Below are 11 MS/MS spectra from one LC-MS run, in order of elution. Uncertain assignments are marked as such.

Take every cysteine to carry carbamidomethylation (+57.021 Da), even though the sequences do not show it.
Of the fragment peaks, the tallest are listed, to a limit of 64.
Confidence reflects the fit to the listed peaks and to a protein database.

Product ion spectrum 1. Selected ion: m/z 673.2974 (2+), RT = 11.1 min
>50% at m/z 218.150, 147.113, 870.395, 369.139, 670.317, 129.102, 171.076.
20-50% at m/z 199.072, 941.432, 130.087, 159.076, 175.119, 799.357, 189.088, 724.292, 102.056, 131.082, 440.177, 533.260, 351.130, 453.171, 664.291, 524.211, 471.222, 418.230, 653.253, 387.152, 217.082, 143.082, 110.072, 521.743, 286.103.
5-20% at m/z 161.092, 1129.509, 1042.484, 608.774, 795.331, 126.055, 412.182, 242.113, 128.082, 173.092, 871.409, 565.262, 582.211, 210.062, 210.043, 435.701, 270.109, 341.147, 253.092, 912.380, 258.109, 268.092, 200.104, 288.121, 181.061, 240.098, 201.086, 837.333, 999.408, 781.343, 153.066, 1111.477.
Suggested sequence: ESSTAAEHDAEAK
Reliability: near certain
Could also be: none
Peak annotations:
102.056  a1
110.072  Imm-H
129.102  y1-18
130.087  y1-17
143.082  internal AA
147.113  y1
173.092  internal TA
189.088  a2
199.072  b2-18
201.086  internal AE
217.082  b2
218.150  y2
253.092  internal HD
286.103  b3-18
387.152  b4-18
418.230  y4
435.701  y8^2+
453.171  internal AEHD
471.222  y9^2+
521.743  y10^2+
533.260  y5
565.262  y11^2+
608.774  y12^2+
664.291  p-18^2+
670.317  y6
781.343  y7-18
795.331  b8-18
799.357  y7
870.395  y8
941.432  y9
999.408  b10
1042.484  y10
1129.509  y11

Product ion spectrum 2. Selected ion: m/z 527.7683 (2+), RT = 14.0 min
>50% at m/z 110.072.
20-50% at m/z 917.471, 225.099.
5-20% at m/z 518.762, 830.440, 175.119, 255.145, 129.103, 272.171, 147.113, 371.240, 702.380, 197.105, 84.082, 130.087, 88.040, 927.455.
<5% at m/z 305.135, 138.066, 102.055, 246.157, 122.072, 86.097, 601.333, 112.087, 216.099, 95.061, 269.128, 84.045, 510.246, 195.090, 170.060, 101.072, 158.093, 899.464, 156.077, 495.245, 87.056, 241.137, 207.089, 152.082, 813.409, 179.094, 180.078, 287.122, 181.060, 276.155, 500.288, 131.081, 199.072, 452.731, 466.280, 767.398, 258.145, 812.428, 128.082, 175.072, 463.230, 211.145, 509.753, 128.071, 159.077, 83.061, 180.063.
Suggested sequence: HSQTTEVPR
Reliability: near certain
Could also be: none
Peak annotations:
84.045  Imm-E-18
101.072  Imm-Q
102.055  Imm-E
110.072  Imm-H
112.087  Imm-R-17
158.093  y1-17
175.119  y1
197.105  a2
207.089  b2-18
216.099  internal SQ
225.099  b2
255.145  y2-17
269.128  b5-18^2+
272.171  y2
371.240  y3
500.288  y4
518.762  p-18^2+
601.333  y5
702.380  y6
812.428  y7-18
813.409  y7-17
830.440  y7
899.464  y8-18
917.471  y8

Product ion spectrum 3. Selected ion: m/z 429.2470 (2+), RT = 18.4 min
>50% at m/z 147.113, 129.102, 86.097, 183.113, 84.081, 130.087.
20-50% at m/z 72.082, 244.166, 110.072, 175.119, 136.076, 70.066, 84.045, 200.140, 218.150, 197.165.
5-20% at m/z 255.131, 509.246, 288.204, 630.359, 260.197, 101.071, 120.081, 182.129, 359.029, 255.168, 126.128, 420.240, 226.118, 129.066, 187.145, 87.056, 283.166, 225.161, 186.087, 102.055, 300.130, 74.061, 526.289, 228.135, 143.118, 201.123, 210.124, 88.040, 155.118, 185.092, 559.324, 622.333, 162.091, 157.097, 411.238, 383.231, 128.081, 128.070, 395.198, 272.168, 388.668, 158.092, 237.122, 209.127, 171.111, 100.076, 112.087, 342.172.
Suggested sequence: QVQGLQGK
Reliability: toss-up
Could also be: none
Peak annotations:
72.082  Imm-V
84.045  Imm-Q-17
84.081  Imm-K-17
86.097  Imm-L/I
101.071  a1
129.102  y1-18
130.087  y1-17
147.113  y1
200.140  a2
210.124  b2-18
228.135  b2
395.198  b4-18
420.240  p-18^2+
526.289  b5
630.359  y6

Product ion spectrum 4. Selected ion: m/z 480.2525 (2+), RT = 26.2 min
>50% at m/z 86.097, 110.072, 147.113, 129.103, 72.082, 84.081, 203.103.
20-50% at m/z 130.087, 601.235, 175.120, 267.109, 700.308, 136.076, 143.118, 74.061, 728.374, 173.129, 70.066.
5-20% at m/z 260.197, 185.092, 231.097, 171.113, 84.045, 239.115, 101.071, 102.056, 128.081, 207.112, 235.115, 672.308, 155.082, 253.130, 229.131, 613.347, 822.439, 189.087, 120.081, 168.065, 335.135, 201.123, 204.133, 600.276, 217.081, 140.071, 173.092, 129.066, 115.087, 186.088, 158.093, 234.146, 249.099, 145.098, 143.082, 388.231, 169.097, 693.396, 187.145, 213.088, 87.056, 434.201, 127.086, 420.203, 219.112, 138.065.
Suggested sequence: HEYGNVIK
Reliability: near certain
Could also be: none
Peak annotations:
72.082  Imm-V
84.045  Imm-E-18
84.081  Imm-K-17
86.097  Imm-L/I
87.056  Imm-N
102.056  Imm-E
110.072  Imm-H
129.103  y1-18
130.087  y1-17
136.076  Imm-Y
147.113  y1
239.115  a2
249.099  b2-18
260.197  y2
267.109  b2
335.135  internal YGN
601.235  b5
672.308  a6
693.396  y6
700.308  b6
822.439  y7

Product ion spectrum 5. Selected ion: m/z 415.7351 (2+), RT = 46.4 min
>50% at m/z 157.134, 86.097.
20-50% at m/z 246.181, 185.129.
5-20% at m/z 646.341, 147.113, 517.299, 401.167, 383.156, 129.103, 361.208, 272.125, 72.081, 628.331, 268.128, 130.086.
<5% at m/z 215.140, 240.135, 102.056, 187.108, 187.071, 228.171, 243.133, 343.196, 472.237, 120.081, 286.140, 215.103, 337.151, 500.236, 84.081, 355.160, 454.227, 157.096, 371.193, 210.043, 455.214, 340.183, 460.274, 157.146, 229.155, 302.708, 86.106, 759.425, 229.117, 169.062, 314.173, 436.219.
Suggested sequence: ALEGVDVK
Reliability: near certain
Could also be: none
Peak annotations:
72.081  Imm-V
84.081  Imm-K-17
86.097  Imm-L/I
102.056  Imm-E
129.103  y1-18
130.086  y1-17
147.113  y1
157.096  internal GV
157.134  a2
169.062  internal EG-18
185.129  b2
187.071  internal EG
187.108  internal VD-28
215.103  internal VD
215.140  internal LE-28
228.171  y2-18
229.155  y2-17
243.133  internal LE
246.181  y2
268.128  internal EGV-18
272.125  internal GVD
286.140  internal EGV
314.173  b3
343.196  y3-18
361.208  y3
371.193  b4
401.167  internal EGVD
460.274  y4
517.299  y5
628.331  y6-18
646.341  y6
759.425  y7

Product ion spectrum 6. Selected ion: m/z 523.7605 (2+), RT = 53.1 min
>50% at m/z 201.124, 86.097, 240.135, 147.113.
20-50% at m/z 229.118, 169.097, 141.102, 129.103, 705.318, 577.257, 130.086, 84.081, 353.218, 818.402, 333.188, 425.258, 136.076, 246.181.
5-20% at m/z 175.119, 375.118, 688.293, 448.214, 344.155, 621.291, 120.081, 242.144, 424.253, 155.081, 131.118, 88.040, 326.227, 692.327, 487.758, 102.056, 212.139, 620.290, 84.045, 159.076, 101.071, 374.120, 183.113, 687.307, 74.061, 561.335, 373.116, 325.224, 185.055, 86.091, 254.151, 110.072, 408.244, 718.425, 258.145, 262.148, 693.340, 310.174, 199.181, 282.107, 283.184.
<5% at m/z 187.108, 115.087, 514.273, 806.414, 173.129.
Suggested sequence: DLLQEDASR
Reliability: near certain
Could also be: none
Peak annotations:
84.045  Imm-E-18
86.097  Imm-L/I
88.040  a1
101.071  Imm-Q
102.056  Imm-E
175.119  y1
201.124  a2
229.118  b2
262.148  y2
333.188  y3
344.155  y6-18^2+
448.214  y4
577.257  y5
687.307  y6-18
688.293  y6-17
705.318  y6
818.402  y7

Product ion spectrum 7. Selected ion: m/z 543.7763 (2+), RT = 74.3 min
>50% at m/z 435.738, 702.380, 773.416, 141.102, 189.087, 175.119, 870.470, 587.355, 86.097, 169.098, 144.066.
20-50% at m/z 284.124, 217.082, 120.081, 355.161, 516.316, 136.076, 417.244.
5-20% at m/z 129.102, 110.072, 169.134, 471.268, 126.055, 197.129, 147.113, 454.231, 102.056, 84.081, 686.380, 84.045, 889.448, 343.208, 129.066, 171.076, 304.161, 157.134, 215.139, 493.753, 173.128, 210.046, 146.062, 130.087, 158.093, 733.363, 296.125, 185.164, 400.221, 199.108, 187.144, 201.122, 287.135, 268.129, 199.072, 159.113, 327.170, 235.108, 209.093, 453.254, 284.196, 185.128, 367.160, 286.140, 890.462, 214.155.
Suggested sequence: DTPADAVLER
Reliability: near certain
Could also be: none
Peak annotations:
84.045  Imm-E-18
86.097  Imm-L/I
102.056  Imm-E
141.102  internal PA-28
158.093  y1-17
169.098  internal PA
175.119  y1
189.087  a2
199.072  b2-18
199.108  internal TP
217.082  b2
284.124  internal PAD
284.196  internal AVL
286.140  a3
287.135  y2-17
296.125  b3-18
304.161  y2
355.161  internal PADA
367.160  b4-18
400.221  y3-17
417.244  y3
435.738  y8^2+
454.231  internal PADAV
516.316  y4
587.355  y5
702.380  y6
773.416  y7
870.470  y8

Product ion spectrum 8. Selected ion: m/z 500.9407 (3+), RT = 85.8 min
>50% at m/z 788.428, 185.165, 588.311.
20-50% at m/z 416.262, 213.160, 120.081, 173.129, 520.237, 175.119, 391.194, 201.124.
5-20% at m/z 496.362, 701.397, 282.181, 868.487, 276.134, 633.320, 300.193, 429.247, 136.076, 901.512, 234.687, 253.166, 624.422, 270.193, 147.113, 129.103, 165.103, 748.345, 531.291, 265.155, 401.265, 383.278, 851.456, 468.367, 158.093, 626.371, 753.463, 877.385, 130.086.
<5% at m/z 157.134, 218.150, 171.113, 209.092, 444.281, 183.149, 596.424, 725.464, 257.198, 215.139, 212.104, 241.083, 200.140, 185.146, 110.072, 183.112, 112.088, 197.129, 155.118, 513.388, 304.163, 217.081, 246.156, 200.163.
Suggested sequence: IRLLQEDLESER
Reliability: near certain
Could also be: none
Peak annotations:
112.088  Imm-R-17
158.093  y1-17
175.119  y1
253.166  b2-17
270.193  b2
304.163  y2
383.278  b3
391.194  y3
468.367  a4
496.362  b4
520.237  y4
596.424  a5
624.422  b5
633.320  y5
725.464  a6
748.345  y6
753.463  b6
851.456  b7-17
868.487  b7
877.385  y7
Apparently also in the isolation window: VLSIGDGIAR (2+, m/z 500.79): b2 213.160, y2 246.156, b3 300.193, y4 416.262, y5 531.291, y6 588.311, y7 701.397, y8 788.428, y9 901.512

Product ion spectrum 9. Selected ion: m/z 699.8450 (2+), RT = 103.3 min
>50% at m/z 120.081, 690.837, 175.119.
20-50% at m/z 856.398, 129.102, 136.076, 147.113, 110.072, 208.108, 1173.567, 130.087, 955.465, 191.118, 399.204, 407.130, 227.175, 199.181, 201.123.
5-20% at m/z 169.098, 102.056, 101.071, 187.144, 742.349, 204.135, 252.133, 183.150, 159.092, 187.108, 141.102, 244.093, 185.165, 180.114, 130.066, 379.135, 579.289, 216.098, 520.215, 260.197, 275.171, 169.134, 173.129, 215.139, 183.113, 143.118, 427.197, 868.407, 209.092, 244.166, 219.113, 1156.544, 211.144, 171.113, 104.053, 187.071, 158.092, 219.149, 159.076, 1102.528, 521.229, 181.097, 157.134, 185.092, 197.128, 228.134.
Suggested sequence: QPAFVNYEQFR
Reliability: near certain
Could also be: none
Peak annotations:
101.071  a1
102.056  Imm-E
120.081  Imm-F
136.076  Imm-Y
141.102  internal PA-28
158.092  y1-17
169.098  internal PA
175.119  y1
191.118  internal AF-28
208.108  b2-18
209.092  b2-17
219.113  internal AF
427.197  b4-17
579.289  y4
690.837  p-18^2+
742.349  y5
856.398  y6
955.465  y7
1102.528  y8
1156.544  y9-17
1173.567  y9

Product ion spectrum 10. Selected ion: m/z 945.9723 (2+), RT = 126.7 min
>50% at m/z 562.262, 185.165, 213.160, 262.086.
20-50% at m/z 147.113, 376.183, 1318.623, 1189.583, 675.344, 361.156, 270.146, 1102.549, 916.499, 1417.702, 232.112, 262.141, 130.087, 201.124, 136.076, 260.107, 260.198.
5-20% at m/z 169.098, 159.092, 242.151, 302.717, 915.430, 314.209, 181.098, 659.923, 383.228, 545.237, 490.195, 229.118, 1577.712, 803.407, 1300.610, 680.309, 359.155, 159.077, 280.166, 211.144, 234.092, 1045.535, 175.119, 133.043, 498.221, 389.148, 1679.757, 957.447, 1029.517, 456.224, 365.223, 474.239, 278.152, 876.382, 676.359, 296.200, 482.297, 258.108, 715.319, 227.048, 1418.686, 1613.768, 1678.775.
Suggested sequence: IVTCVESGELQIWNDK
Reliability: near certain
Could also be: none
Peak annotations:
130.087  y1-17
133.043  Imm-C(cam)
147.113  y1
159.092  Imm-W
185.165  a2
201.124  internal VT
213.160  b2
229.118  internal VE
232.112  internal CV-28
234.092  internal TC-28
242.151  internal LQ
260.107  internal CV
262.086  internal TC
262.141  y2
296.200  b3-18
314.209  b3
359.155  y3-17
361.156  internal VTC
376.183  y3
389.148  internal CVE
456.224  b4-18
474.239  b4
490.195  internal TCVE
545.237  y4-17
562.262  y4
675.344  y5
803.407  y6
916.499  y7
957.447  b9-18
1045.535  y8
1102.549  y9
1189.583  y10
1300.610  y11-18
1318.623  y11
1417.702  y12
1577.712  y13
1678.775  y14

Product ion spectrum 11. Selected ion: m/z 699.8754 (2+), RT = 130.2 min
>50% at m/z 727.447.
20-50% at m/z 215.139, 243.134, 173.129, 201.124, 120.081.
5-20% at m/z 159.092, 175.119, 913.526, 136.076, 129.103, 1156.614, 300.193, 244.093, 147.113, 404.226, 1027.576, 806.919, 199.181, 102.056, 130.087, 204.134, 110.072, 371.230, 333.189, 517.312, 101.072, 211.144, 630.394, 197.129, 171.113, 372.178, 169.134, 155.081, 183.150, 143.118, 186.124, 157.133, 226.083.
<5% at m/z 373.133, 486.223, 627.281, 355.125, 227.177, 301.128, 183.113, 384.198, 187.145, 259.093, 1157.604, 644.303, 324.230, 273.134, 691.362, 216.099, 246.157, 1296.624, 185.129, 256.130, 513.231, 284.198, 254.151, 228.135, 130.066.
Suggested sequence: LEENWPLLASAR
Reliability: near certain
Could also be: none
Peak annotations:
102.056  Imm-E
157.133  internal LA-28
159.092  Imm-W
175.119  y1
183.150  internal PL-28
185.129  internal LA
199.181  internal LL-28
211.144  internal PL
215.139  a2
216.099  internal EN-28
226.083  internal EN-18
227.177  internal LL
243.134  b2
244.093  internal EN
246.157  y2
259.093  internal EE
273.134  internal NW-28
301.128  internal NW
324.230  internal PLL
333.189  y3
355.125  internal EEN-18
372.178  b3
373.133  internal EEN
404.226  y4
486.223  b4
517.312  y5
630.394  y6
691.362  p-17^2+
727.447  y7
913.526  y8
1027.576  y9
1156.614  y10

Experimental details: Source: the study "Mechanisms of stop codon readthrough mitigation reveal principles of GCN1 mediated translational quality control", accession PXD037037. Species in the dataset: Caenorhabditis elegans and Homo sapiens. The proteins underwent trypsin digestion. MS2 spectra: HCD, acquired on Q Exactive HF.